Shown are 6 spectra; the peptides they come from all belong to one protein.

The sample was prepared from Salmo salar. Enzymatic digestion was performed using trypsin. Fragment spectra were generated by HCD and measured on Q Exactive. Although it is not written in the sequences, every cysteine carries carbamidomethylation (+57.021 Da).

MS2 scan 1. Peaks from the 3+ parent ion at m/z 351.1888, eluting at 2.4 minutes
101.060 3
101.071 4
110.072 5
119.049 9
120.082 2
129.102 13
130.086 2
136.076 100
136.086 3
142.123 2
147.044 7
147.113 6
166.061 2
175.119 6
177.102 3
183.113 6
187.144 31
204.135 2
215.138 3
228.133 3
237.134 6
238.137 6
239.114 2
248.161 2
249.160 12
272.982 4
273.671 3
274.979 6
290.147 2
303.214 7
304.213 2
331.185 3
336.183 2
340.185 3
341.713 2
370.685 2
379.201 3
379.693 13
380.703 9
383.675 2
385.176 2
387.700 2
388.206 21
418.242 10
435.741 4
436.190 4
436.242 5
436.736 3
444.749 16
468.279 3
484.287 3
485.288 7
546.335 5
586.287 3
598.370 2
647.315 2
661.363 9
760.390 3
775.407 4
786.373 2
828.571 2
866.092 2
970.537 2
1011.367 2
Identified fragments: 136.076 -> Imm-Y | 388.206 -> y6^2 | 444.749 -> y7^2 | 129.102 -> y1-H2O | 379.693 -> y6-NH3^2 | 249.160 -> a2 | 418.242 -> y3 | 661.363 -> y5 | 303.214 -> y2 | 147.113 -> y1 | 546.335 -> y4 | 436.242 -> y7-H2O^2+i | 435.741 -> y7-H2O^2 | 775.407 -> y6 | 228.133 -> int LN | 331.185 -> y5^2 | 273.671 -> y4^2 | 379.201 -> y6-H2O^2 | 130.086 -> y1-NH3
Peptide: YLNDKDRK (99%)

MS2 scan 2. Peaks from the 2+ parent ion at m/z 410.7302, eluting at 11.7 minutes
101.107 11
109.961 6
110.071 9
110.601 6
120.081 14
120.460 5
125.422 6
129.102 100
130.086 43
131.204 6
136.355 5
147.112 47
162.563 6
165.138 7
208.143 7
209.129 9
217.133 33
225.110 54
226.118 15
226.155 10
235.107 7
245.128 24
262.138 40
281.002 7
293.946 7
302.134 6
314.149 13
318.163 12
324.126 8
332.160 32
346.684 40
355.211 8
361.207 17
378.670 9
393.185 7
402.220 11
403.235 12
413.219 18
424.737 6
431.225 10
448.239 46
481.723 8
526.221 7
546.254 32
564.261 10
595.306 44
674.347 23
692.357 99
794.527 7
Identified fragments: 129.102 -> y1-H2O | 692.357 -> y6 | 147.112 -> y1 | 448.239 -> y4 | 595.306 -> y5 | 130.086 -> y1-NH3 | 262.138 -> y2 | 346.684 -> y6^2 | 217.133 -> int PF-CO | 332.160 -> int PFS | 546.254 -> int PFSVD | 245.128 -> int PF | 674.347 -> b6 | 361.207 -> y3 | 120.081 -> Imm-F | 314.149 -> int PFS-H2O | 101.107 -> a1 | 402.220 -> parent-NH3^2 | 226.155 -> b2 | 431.225 -> int PFSV | 209.129 -> b2-NH3 | 355.211 -> b3-H2O | 235.107 -> int FS | 208.143 -> b2-H2O | 302.134 -> int SVD
Peptide: KPFSVDK (99%)

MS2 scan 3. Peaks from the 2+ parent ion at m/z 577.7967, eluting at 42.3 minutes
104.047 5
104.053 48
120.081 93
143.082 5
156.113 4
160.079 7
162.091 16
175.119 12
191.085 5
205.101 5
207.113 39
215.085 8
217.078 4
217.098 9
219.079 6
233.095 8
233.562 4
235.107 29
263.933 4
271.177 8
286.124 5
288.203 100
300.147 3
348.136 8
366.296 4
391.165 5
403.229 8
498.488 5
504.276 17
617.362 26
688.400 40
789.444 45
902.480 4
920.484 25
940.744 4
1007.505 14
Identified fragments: 288.203 -> y2 | 120.081 -> Imm-F | 104.053 -> Imm-M | 789.444 -> y7 | 688.400 -> y6 | 207.113 -> a2 | 235.107 -> b2 | 617.362 -> y5 | 920.484 -> y8 | 504.276 -> y4 | 175.119 -> y1 | 217.098 -> b2-H2O | 348.136 -> b3-H2O | 271.177 -> y2-NH3 | 233.095 -> int MT | 403.229 -> y3 | 215.085 -> int MT-H2O | 219.079 -> int SM | 205.101 -> int MT-CO | 191.085 -> int SM-CO | 391.165 -> int SMTA | 902.480 -> y8-H2O
Peptide: FSMTALTDLR (99%)

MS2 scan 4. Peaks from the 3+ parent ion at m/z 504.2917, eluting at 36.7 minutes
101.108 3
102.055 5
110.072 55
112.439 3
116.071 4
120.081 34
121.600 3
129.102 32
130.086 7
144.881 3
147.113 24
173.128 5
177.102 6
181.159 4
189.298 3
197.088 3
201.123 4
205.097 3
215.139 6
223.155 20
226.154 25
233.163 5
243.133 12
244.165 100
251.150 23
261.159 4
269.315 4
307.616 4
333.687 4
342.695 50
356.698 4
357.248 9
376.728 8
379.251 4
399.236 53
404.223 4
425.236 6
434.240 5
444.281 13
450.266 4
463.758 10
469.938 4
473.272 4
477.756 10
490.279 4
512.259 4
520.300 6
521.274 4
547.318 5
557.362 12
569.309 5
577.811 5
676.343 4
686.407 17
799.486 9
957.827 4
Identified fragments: 244.165 -> y2 | 110.072 -> Imm-H | 120.081 -> Imm-F | 129.102 -> y1-H2O | 226.154 -> y2-H2O | 147.113 -> y1 | 251.150 -> b2 | 223.155 -> a2 | 686.407 -> y6 | 444.281 -> y4 | 557.362 -> y5 | 243.133 -> int LE | 477.756 -> b8^2 | 799.486 -> y7 | 357.248 -> y3 | 130.086 -> y1-NH3 | 215.139 -> int LE-CO | 177.102 -> int GF-CO | 233.163 -> int FL-CO | 102.055 -> Imm-E | 173.128 -> int LS-CO | 577.811 -> b10^2 | 490.279 -> b4-H2O | 261.159 -> int FL | 404.223 -> b7-H2O^2 | 201.123 -> int LS | 356.698 -> b6^2 | 379.251 -> b3 | 101.108 -> Imm-K | 205.097 -> int GF
Peptide: HLKEGFLELSLPK (99%)

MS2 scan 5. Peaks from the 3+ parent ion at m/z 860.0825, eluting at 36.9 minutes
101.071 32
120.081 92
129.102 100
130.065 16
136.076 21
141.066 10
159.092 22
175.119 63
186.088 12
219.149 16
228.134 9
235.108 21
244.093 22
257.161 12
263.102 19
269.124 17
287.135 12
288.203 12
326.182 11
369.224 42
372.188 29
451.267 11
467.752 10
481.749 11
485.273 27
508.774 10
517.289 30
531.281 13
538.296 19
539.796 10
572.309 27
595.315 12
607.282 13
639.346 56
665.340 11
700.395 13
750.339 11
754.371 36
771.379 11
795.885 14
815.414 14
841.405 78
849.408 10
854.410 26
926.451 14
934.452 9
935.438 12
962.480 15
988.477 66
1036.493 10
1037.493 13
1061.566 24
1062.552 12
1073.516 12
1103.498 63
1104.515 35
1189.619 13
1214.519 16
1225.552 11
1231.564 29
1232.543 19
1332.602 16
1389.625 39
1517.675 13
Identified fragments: 120.081 -> b3-H2O^2 | 841.405 -> y7 | 988.477 -> y8 | 175.119 -> y1 | 1103.498 -> y9 | 639.346 -> y5 | 1389.625 -> y12 | 754.371 -> y6 | 101.071 -> Imm-Q | 1231.564 -> y10 | 372.188 -> b4 | 572.309 -> b6 | 485.273 -> b5 | 854.410 -> parent-NH3^3 | 1061.566 -> b10 | 244.093 -> int QD | 136.076 -> Imm-Y | 235.108 -> int FS | 263.102 -> int DF | 538.296 -> y4 | 269.124 -> int QGT-H2O | 1332.602 -> y11 | 1214.519 -> y10-NH3 | 962.480 -> b9 | 815.414 -> b8 | 795.885 -> b15^2 | 607.282 -> y10-H2O^2 | 700.395 -> b7 | 1517.675 -> y13 | 1189.619 -> b11 | 531.281 -> b10^2 | 287.135 -> int QGT | 186.088 -> int QG | 595.315 -> b11^2 | 288.203 -> y2 | 257.161 -> b3 | 481.749 -> b9^2 | 451.267 -> y3 | 750.339 -> y13-H2O^2 | 665.340 -> b13-H2O^2 | 228.134 -> int VQ
Peptide: KGADLSKDFVQGTQDFSDTSYIR (99%)

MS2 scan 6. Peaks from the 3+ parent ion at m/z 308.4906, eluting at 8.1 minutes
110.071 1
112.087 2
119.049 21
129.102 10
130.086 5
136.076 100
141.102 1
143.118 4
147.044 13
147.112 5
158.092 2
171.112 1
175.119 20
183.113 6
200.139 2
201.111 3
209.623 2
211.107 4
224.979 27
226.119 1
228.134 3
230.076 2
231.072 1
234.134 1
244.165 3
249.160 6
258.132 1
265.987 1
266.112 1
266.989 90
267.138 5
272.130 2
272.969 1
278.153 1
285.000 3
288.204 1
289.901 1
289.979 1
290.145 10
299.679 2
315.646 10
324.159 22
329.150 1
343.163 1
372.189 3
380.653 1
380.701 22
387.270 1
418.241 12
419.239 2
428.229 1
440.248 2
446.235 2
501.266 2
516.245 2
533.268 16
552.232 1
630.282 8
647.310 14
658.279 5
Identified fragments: 136.076 -> Imm-Y | 324.159 -> y5^2 | 380.701 -> y6^2 | 175.119 -> y1 | 533.268 -> y4 | 647.310 -> y5 | 418.241 -> y3 | 315.646 -> y5-NH3^2 | 290.145 -> y2 | 630.282 -> y5-NH3 | 249.160 -> a2 | 267.138 -> y4^2 | 372.189 -> y6-NH3^2 | 228.134 -> int LN | 201.111 -> y3-NH3^2 | 209.623 -> y3^2 | 112.087 -> Imm-R-NH3 | 200.139 -> int LN-CO | 230.076 -> int ND | 516.245 -> y4-NH3 | 158.092 -> y1-NH3 | 258.132 -> y4-H2O^2 | 343.163 -> int LND
Peptide: YLNDKDR (99%)

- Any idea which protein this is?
  Angiotensinogen (ANGT, B5X4A7).

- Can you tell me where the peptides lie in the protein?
  KGADLSKDFVQGTQDFSDTSYIR (187-209), YLNDKDR (295-301), YLNDKDRK (295-302), HLKEGFLELSLPK (345-357), FSMTALTDLR (358-367), KPFSVDK (395-401).

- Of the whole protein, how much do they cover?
  The coverage comes to 61 of 459 residues, or 13%.